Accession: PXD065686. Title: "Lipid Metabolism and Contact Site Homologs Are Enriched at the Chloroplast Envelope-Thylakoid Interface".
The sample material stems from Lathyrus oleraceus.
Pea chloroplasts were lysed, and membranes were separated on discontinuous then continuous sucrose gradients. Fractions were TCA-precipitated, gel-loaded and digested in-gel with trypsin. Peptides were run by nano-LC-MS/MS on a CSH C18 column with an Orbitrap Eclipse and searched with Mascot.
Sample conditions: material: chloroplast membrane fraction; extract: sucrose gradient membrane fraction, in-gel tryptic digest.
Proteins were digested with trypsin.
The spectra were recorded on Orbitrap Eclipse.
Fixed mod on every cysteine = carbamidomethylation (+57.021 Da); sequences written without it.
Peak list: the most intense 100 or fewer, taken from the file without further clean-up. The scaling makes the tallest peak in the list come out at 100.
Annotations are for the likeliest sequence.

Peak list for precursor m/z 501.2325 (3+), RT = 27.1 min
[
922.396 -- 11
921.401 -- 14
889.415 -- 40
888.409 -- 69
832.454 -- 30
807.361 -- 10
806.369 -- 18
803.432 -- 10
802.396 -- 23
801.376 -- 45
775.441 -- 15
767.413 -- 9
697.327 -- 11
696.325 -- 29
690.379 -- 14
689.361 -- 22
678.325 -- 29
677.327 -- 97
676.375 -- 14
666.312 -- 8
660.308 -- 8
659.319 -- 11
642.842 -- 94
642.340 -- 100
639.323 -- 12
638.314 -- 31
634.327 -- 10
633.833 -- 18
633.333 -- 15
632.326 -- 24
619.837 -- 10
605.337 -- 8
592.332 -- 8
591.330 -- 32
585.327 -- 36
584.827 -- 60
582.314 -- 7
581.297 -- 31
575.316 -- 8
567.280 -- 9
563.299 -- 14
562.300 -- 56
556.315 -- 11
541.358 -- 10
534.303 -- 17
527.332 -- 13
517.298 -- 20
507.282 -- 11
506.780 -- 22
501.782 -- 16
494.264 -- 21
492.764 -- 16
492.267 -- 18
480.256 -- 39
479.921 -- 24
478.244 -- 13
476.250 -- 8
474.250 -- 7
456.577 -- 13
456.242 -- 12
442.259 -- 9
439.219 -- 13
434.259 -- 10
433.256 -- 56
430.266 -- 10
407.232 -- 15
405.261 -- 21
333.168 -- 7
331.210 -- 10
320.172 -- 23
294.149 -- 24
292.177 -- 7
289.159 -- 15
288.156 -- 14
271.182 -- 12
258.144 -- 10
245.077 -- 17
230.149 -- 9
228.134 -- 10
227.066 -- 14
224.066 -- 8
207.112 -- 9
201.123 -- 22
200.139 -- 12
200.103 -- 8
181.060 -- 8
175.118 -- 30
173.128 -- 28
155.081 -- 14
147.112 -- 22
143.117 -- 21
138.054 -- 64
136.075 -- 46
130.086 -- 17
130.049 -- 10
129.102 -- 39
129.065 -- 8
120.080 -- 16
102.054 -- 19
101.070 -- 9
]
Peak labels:
- y1, 147.112
- y2, 294.149
- y3, 407.232
- y4, 494.264
- y5, 581.297
- y6, 696.325
- b2, 320.172
- b3, 433.256
- b4, 562.300
- b5, 677.327
- b6, 806.369
- b7, 921.401
- y1-H2O, 129.102
- y1-NH3, 130.086
- y2-CH4SO, 230.149
- y4-CH4SO, 430.266
- y4-H2O, 476.250
- y5-CH4SO, 517.298
- y6-CH4SO, 632.326
- y7-H2O, 807.361
- b5-H2O, 659.319
- a2, 292.177
- a3, 405.261
- a4, 534.303
- internal SSL, 288.156
- imm. E, 102.054
- imm. Y, 136.075
- b3 iso1, 434.259
- b4 iso1, 563.299
- y6-CH4SO iso1, 633.333
- b5 iso1, 678.325
- y6 iso1, 697.327
Putative peptide: RYLEDEDSSLM[Oxidation]K
Conf.: 99%
Modified residues: oxidation on M11
Calculated mass: 1500.6766 Da
Mass error: -0.6 ppm
Intensity explained: 36%
Bonds covered: 10 of 11
Source protein: Uncharacterized protein (KIW84_032378, A0A9D5AWI5)
Residues: 7-18
Species: Pisum sativum
Residues the ladder does not order: R1-Y2